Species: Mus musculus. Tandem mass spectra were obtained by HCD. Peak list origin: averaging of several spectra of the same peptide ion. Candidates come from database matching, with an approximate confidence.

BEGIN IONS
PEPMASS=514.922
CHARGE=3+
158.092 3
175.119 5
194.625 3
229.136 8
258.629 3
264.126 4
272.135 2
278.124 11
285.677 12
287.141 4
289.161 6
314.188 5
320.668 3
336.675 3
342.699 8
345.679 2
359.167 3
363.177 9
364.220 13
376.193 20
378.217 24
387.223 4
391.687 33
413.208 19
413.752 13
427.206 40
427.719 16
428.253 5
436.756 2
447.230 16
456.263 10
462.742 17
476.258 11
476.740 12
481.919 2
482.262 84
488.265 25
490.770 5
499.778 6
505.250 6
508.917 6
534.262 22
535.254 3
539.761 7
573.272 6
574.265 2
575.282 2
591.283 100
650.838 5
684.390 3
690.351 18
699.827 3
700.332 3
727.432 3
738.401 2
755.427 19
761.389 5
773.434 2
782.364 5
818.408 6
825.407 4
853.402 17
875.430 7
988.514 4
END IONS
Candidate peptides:
* (+144.10)-SRS(+79.97)LGGAVGSASGGR (0.75)
* (+144.10)-S(+79.97)RSLGGAVGSASGGR (0.20)
Protein: E3 ubiquitin-protein ligase ZNRF2 (Znrf2, Q71FD5) | Protein positions: 73-87
Ions assigned for the first candidate: y1-NH3 (158.09); y1 (175.12); b2++ (194.63); b3-H3PO4++ (229.14); y6-H2O++ (258.63); y3-NH3 (272.14); b3++ (278.12); b4-H3PO4++ (285.68); y7-H2O++ (287.14); y3 (289.16); b5-H3PO4++ (314.19); y8-H2O++ (336.68); b6-H3PO4++ (342.70); y8++ (345.68); y4-NH3 (359.17); b5++ (363.18); y4 (376.19); b7-H3PO4++ (378.22); b6++ (391.69); b7++ (427.21); y5 (447.23); b9-H3PO4++ (456.26); b8++ (476.74); precursor-H3PO4+++ (482.26); b10-H3PO4++ (499.78); b9++ (505.25); precursor-H2O+++ (508.92); y6 (534.26); b10-H2O++ (539.76); y7-H2O (573.27); y7-H2O isotope (574.27); b11-H2O++ (575.28); y7 (591.28); b6-H3PO4 (684.39); y8 (690.35); b7-H3PO4 (755.43); y9 (761.39); b6 (782.36); y10 (818.41); a7 (825.41); b7 (853.40); y11 (875.43); y12 (988.51)